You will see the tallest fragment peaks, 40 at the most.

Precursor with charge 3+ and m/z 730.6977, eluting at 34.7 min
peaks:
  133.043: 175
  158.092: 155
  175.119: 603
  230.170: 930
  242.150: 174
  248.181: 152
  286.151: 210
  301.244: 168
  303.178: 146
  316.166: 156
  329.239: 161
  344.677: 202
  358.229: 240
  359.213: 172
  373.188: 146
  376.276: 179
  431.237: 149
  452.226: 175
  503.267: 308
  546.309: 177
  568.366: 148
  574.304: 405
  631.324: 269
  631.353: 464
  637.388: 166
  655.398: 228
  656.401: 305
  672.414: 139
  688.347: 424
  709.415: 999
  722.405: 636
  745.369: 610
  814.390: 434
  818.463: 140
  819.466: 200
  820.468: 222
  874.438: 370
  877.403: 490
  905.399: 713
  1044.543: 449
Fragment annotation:
- y1 +R, 175.12
- y2 +Q, 303.18
- y3 +Q, 431.24
- y5 +SL, 631.35
- y7 +QD, 874.44
- y9 +GL, 1044.54
- b1 +[+229.1629]-E, 359.21
- b3 +SG, 503.27
- b4 +A, 574.30
- b5 +G, 631.32
- b6 +G, 688.35
- b7 +G, 745.37
- b8 +C[+57.0215], 905.40
- y1-NH3, 158.09
- y2-NH3, 286.15
- a4, 546.31
- a8, 877.40
- LQ internal, 242.15
- imm(C(cam)), 133.04
- tag ion, 230.17
Putative peptide: [+229.1629]-ESGAGGGC[+57.0215]LQGLQDSLQQR 0.99
Mods: a TMT 6/10/11-plex tag on the N-terminus and carbamidomethylation on C8
Monoisotopic mass: 2189.0698 Da
Error: +0.7 ppm
Bond coverage: 13 of 18
Order taken from the database: S2-G3, L9-Q10, G11-L12, Q13-D14, S15-L16

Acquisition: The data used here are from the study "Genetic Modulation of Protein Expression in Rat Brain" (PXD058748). The sample under study is from Rattus norvegicus. Recorded for this sample: material: whole brain. The protein sample was treated with trypsin for digestion. Spectra were recorded on Orbitrap Fusion using HCD fragmentation.